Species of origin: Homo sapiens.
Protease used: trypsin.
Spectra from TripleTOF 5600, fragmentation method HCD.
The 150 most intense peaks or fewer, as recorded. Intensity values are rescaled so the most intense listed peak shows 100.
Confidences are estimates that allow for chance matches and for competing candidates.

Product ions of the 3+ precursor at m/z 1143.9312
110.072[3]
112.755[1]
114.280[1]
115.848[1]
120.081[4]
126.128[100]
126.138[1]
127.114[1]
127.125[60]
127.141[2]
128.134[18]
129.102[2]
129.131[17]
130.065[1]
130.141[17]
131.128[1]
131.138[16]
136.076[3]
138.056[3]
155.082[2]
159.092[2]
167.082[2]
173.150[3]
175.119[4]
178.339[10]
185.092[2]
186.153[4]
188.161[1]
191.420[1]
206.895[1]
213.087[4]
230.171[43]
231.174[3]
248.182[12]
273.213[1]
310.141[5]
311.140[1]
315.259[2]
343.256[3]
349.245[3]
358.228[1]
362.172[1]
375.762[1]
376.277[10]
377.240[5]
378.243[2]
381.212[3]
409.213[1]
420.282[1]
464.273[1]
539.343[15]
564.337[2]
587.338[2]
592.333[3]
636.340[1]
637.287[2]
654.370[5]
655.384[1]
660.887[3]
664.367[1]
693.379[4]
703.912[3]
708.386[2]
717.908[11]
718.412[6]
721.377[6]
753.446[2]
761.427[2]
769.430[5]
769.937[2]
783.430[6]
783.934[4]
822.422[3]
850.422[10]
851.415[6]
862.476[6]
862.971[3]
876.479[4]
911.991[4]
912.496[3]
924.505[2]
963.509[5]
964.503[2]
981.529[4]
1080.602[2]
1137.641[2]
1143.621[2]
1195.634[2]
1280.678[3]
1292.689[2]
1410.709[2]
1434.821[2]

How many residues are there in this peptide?
Residues: 24.

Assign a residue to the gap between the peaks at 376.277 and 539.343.
It works out to 163.066, which fits tyrosine (Y) (residue mass 163.063).

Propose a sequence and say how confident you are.
* [+229.1629]-FSQEEIK[+229.1629]NMWAAFPPDVGGNVDYK[+229.1629] [very strong, 99%]

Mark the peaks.
120.081 imm F
126.128 reporter
127.125 reporter
128.134 reporter
129.131 reporter
130.141 reporter
131.138 reporter
136.076 imm Y
159.092 imm W
185.092 internal PD-CO
213.087 internal PD
230.171 intact tag
231.174 intact tag 13C
310.141 internal PPD
349.245 a1
376.277 y1
377.240 b1
378.243 b1 13C
409.213 internal PPDV
464.273 b2
539.343 y2
564.337 a3
592.333 b3
654.370 y3
660.887 b7(2+)
693.379 a4
717.908 b8(2+)
718.412 b8(2+) 13C
721.377 b4
753.446 y4
783.430 b9(2+)
783.934 b9(2+) 13C
822.422 a5
850.422 b5
876.479 b10(2+)
911.991 b11(2+)
912.496 b11(2+) 13C
924.505 y6
963.509 b6
964.503 b6 13C
981.529 y7
1080.602 y8
1195.634 y9
1292.689 y10
1434.821 b8

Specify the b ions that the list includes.
b1, b2, b3, b4, b5, b6, b7, b8, b9, b10 and b11.

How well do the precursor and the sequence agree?
The mass error is +1.0 ppm, as the calculated m/z is 1143.9301.

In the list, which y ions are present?
y1, y2, y3, y4, y6, y7, y8, y9 and y10.

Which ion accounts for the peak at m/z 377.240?
Peak at m/z 377.240, assigned b1: the first residue (F), charge 1+.